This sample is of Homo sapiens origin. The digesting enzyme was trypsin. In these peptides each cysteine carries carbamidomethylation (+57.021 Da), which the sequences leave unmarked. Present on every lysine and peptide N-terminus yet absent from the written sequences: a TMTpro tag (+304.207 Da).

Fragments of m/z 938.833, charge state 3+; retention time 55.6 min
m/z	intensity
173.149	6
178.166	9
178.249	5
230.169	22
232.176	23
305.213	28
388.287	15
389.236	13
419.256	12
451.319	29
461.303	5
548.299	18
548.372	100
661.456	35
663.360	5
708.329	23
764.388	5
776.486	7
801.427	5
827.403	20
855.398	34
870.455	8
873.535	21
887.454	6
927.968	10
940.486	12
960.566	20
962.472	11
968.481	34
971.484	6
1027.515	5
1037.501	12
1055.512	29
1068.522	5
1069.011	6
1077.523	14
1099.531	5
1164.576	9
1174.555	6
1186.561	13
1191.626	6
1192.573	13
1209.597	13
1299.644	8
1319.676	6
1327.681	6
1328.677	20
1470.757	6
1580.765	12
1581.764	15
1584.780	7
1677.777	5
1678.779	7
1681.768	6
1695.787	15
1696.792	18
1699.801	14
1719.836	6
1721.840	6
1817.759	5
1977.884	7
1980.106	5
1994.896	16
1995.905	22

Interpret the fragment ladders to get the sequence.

The neutral mass calculated from the precursor m/z 938.833 and charge 3+ is 2813.477 Da.

Series: y; read from: C-terminus; start: water plus a proton (19.018):
y1 451.319: +432.301 = K(+304.21)
y2 548.372: +97.053 = P
y3 661.456: +113.084 = L/I
y4 776.486: +115.030 = D
y5 873.535: +97.049 = P
y6 960.566: +87.031 = S
How far from the last y ion to MH+? 1853.92 = residues left unassigned

We read the b series from the N-terminus, starting from a proton (1.007):
b1 419.256: +418.249 = N with the terminal +304.21
b2 548.299: +129.043 = E
b3 708.329: +160.030 = C(+57.02)
b4 855.398: +147.069 = F
b5 968.481: +113.083 = L/I
b6 1055.512: +87.031 = S
b7 1192.573: +137.061 = H

b 1192.573 plus y 960.566 differs from the neutral mass plus two protons by 662.35 = residues left unassigned

Together the steps give NECFLSH[gap 662.35]SPDLPK, with each open stretch written as its mass. L is written for L/I.

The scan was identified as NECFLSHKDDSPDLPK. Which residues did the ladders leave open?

K[TMTpro]DD accounts for the 662.35 gap (calc. 662.356).
Whole peptide: calculated 2813.484 Da, measured 2813.477.

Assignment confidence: 99%
Ion assignments: 305.21: intact tag; 419.26: b1; 451.32: y1; 548.30: b2; 548.37: y2; 661.46: y3; 663.36: internal-KDD; 708.33: b3; 776.49: y4; 827.40: a4; 855.40: b4; 870.46: b9^2; 873.54: y5; 927.97: b10^2; 940.49: a5; 960.57: y6; 962.47: b11-H2O^2; 968.48: b5; 971.48: b11^2; 1027.52: a6; 1037.50: b6-H2O; 1055.51: b6; 1068.52: b13-H2O^2; 1069.01: b13-NH3^2; 1077.52: b13^2; 1164.58: a7; 1174.56: b7-H2O; 1192.57: b7